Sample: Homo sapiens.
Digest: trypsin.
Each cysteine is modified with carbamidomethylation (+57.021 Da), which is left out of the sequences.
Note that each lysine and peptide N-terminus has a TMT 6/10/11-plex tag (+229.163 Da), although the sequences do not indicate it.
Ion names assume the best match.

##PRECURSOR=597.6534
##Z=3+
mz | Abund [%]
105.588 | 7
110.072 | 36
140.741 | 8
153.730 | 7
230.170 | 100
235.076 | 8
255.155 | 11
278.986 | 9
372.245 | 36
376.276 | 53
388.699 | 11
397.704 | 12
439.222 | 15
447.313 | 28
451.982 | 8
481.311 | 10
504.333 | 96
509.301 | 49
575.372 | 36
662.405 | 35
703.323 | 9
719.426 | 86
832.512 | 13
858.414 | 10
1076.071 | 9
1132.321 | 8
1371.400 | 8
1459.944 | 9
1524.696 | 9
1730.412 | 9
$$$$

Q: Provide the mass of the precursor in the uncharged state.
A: Multiplying (m/z − 1.00728) by 3 gives a neutral mass of 1789.938 Da.

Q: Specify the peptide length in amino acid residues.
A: The peptide is 14 residues long.

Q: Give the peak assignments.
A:
376.28: y1
447.31: y2
504.33: y3
575.37: y4
662.41: y5
719.43: y6
832.51: y7
372.25: b2
509.30: b3
255.16: b3²⁺
481.31: a3
235.08: SM[+15.9949] internal
110.07: Imm-H
230.17: tag ion

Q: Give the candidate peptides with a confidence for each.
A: AAHSM[+15.9949]DTLGSAGAK
Chance of being right: 0.99

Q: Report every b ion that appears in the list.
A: b2 and b3.

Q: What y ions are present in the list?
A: y1, y2, y3, y4, y5, y6 and y7.

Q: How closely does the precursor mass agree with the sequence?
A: -0.8 ppm, based on a calculated m/z of 597.6539.

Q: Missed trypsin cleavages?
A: Missed sites: 0.